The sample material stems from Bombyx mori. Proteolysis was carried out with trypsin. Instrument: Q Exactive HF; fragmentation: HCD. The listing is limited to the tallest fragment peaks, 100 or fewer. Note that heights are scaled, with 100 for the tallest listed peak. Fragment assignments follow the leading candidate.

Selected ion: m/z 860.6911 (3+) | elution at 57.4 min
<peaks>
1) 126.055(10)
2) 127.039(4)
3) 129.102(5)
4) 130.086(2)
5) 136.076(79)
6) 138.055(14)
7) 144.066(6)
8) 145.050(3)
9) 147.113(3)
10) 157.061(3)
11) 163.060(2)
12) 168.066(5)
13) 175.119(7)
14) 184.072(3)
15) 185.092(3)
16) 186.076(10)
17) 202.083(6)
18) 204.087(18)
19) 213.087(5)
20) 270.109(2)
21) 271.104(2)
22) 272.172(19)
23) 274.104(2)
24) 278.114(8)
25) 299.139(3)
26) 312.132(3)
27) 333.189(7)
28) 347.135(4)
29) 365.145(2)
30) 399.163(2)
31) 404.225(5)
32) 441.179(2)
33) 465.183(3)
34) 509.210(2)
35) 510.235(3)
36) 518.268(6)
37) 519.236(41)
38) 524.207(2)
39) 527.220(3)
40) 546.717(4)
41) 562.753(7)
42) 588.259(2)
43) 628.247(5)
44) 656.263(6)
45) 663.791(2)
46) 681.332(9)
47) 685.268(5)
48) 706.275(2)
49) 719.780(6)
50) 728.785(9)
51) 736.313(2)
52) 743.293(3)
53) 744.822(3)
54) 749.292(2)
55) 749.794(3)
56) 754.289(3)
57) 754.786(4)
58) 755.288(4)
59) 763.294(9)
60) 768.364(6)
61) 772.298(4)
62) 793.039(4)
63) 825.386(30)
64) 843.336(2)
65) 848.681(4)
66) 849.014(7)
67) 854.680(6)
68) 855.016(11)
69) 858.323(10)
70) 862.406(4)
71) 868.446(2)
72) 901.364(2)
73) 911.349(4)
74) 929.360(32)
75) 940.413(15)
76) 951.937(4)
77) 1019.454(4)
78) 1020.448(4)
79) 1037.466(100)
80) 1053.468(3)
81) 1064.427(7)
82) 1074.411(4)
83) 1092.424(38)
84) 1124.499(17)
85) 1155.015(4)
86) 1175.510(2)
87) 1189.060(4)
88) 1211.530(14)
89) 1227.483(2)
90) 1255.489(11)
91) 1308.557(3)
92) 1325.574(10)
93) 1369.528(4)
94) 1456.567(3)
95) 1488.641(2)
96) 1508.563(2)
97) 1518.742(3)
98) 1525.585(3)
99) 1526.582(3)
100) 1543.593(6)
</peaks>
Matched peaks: 175.119 [y1] | 333.189 [y3] | 404.225 [y4] | 518.268 [y5] | 681.332 [y6] | 768.364 [y7] | 825.386 [y8] | 940.413 [y9] | 1037.466 [y10] | 519.236 [y10²⁺] | 1124.499 [y11] | 562.753 [y11²⁺] | 1211.530 [y12] | 1325.574 [y13] | 1488.641 [y14] | 744.822 [y14²⁺] | 312.132 [b3] | 399.163 [b4] | 527.220 [b5] | 656.263 [b6] | 743.293 [b7] | 858.323 [b8] | 929.360 [b9] | 465.183 [b9²⁺] | 1092.424 [b10] | 546.717 [b10²⁺] | 1255.489 [b11] | 628.247 [b11²⁺] | 1369.528 [b12] | 685.268 [b12²⁺] | 1456.567 [b13] | 728.785 [b13²⁺] | 1543.593 [b14] | 772.298 [b14²⁺] | 1019.454 [y10-H2O] | 1020.448 [y10-NH3] | 510.235 [y10-H2O²⁺] | 1308.557 [y13-NH3] | 736.313 [y14-NH3²⁺] | 157.061 [b2-H2O] | 509.210 [b5-H2O] | 911.349 [b9-H2O] | 1074.411 [b10-H2O] | 719.780 [b13-H2O²⁺] | 1525.585 [b14-H2O] | 763.294 [b14-H2O²⁺] | 901.364 [a9] | 1064.427 [a10] | 854.680 [precursor-H2O³⁺] | 855.016 [precursor-NH3³⁺] | 184.072 [internal-NS-H2O] | 185.092 [internal-SP] | 202.083 [internal-NS] | 213.087 [internal-PD] | 270.109 [internal-PDG] | 274.104 [internal-SDA] | 278.114 [internal-YN] | 347.135 [internal-YNS-H2O] | 365.145 [internal-YNS] | 441.179 [internal-YYN] | 136.076 [immonium Y] | 1526.582 [b14-H2O iso1]
Best match: SSHSQESDAYYNSSPDGSYNAGTR
Certainty: 99%
PTMs: none
Monoisotopic mass: 2579.0433 Da
Precursor mass error: +3.2 ppm
Matched intensity: 78%
Measured neutral mass: 2579.051 Da